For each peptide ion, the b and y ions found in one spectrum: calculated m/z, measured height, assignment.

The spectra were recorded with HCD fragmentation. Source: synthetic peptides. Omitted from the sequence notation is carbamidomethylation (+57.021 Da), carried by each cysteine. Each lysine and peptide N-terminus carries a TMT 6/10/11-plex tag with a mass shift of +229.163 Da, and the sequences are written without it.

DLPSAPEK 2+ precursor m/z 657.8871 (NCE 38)
m/z:345.197, I:10000, ann:b1
m/z:376.276, I:2100, ann:y1
m/z:429.250, I:100, ann:y6^2+
m/z:458.281, I:2700, ann:b2
m/z:505.318, I:200, ann:y2
m/z:555.334, I:200, ann:b3
m/z:602.371, I:2700, ann:y3
m/z:642.366, I:600, ann:b4
m/z:673.408, I:600, ann:y4
m/z:713.403, I:700, ann:b5
m/z:760.440, I:400, ann:y5
m/z:857.493, I:1801, ann:y6
m/z:939.498, I:100, ann:b7
m/z:970.577, I:500, ann:y7

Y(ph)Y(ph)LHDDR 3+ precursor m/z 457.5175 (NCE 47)
m/z:175.119, I:9902, ann:y1
m/z:271.620, I:1801, ann:y4^2+
m/z:290.146, I:9800, ann:y2
m/z:405.173, I:4299, ann:y3
m/z:449.676, I:100, ann:y6^2+
m/z:473.200, I:10000, ann:b1
m/z:542.232, I:1899, ann:y4
m/z:655.316, I:600, ann:y5
m/z:716.230, I:1801, ann:b2
m/z:829.314, I:400, ann:b3
m/z:898.345, I:200, ann:y6

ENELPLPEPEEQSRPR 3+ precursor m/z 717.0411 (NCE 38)
m/z:175.119, I:600, ann:y1
m/z:258.156, I:200, ann:y4^2+
m/z:272.172, I:1500, ann:y2
m/z:322.185, I:700, ann:y5^2+
m/z:359.213, I:900, ann:b1
m/z:386.707, I:1100, ann:y6^2+
m/z:428.273, I:100, ann:y3
m/z:451.228, I:200, ann:y7^2+
m/z:473.256, I:1400, ann:b2
m/z:499.754, I:6899, ann:y8^2+
m/z:515.305, I:400, ann:y4
m/z:564.276, I:200, ann:y9^2+
m/z:602.298, I:9800, ann:b3
m/z:612.802, I:3301, ann:y10^2+
m/z:643.363, I:500, ann:y5
m/z:669.344, I:200, ann:y11^2+
m/z:715.382, I:10000, ann:b4
m/z:717.870, I:1000, ann:y12^2+
m/z:772.406, I:500, ann:y6
m/z:774.412, I:600, ann:y13^2+
m/z:812.435, I:1300, ann:b5
m/z:895.955, I:300, ann:y15^2+
m/z:901.449, I:300, ann:y7
m/z:925.519, I:2400, ann:b6
m/z:939.476, I:400, ann:b14^2+
m/z:988.002, I:200, ann:b15^2+
m/z:998.501, I:2000, ann:y8
m/z:1127.544, I:300, ann:y9
m/z:1151.615, I:300, ann:b8
m/z:1224.597, I:1200, ann:y10
m/z:1434.734, I:200, ann:y12

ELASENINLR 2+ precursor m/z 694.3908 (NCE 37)
m/z:175.119, I:7300, ann:y1
m/z:288.203, I:1400, ann:y2
m/z:359.213, I:8501, ann:b1
m/z:402.246, I:900, ann:y3
m/z:472.297, I:4199, ann:b2
m/z:515.330, I:1500, ann:y4
m/z:543.334, I:4900, ann:b3
m/z:629.373, I:3799, ann:y5
m/z:630.366, I:3799, ann:b4
m/z:758.416, I:1100, ann:y6
m/z:759.409, I:6001, ann:b5
m/z:845.448, I:3701, ann:y7
m/z:873.452, I:10000, ann:b6
m/z:916.485, I:3601, ann:y8
m/z:986.536, I:1899, ann:b7
m/z:1029.569, I:5400, ann:y9
m/z:1100.578, I:2100, ann:b8

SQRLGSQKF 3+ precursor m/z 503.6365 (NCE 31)
m/z:166.086, I:2142, ann:y1
m/z:301.185, I:4285, ann:b3^2+
m/z:317.202, I:2142, ann:b1
m/z:445.261, I:2142, ann:b2
m/z:493.783, I:2142, ann:b7^2+
m/z:523.344, I:10000, ann:y2
m/z:532.824, I:714, ann:y7^2+
m/z:596.854, I:1428, ann:y8^2+
m/z:651.403, I:4285, ann:y3
m/z:738.435, I:3572, ann:y4
m/z:795.456, I:6431, ann:y5
m/z:908.540, I:3572, ann:y6

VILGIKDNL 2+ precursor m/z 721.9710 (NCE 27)
m/z:329.239, I:4800, ann:b1
m/z:442.323, I:3201, ann:b2
m/z:541.889, I:1300, ann:b6^2+
m/z:555.407, I:2700, ann:b3
m/z:599.402, I:10000, ann:b7^2+
m/z:612.428, I:600, ann:b4
m/z:656.424, I:2000, ann:b8^2+
m/z:718.430, I:1000, ann:y4
m/z:725.512, I:800, ann:b5
m/z:831.514, I:500, ann:y5
m/z:888.535, I:2200, ann:y6
m/z:1001.619, I:1500, ann:y7
m/z:1114.703, I:2000, ann:y8

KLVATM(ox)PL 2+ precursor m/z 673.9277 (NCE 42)
m/z:132.102, I:100, ann:y1
m/z:229.155, I:10000, ann:y2
m/z:376.190, I:300, ann:y3
m/z:435.812, I:6699, ann:b4^2+
m/z:486.336, I:7402, ann:b5^2+
m/z:559.854, I:500, ann:b6^2+
m/z:587.428, I:2300, ann:b1
m/z:700.512, I:1500, ann:b2
m/z:799.581, I:1400, ann:b3
m/z:870.618, I:1400, ann:b4
m/z:971.665, I:1100, ann:b5

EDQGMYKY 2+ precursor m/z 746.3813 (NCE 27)
m/z:359.213, I:2000, ann:b1
m/z:474.240, I:10000, ann:b2
m/z:539.339, I:1100, ann:y2
m/z:602.298, I:1300, ann:b3
m/z:655.844, I:3701, ann:b7^2+
m/z:659.320, I:600, ann:b4
m/z:702.402, I:1300, ann:y3
m/z:790.360, I:1500, ann:b5
m/z:833.443, I:600, ann:y4
m/z:890.464, I:2200, ann:y5
m/z:953.424, I:1100, ann:b6
m/z:1018.523, I:9102, ann:y6
m/z:1133.550, I:3301, ann:y7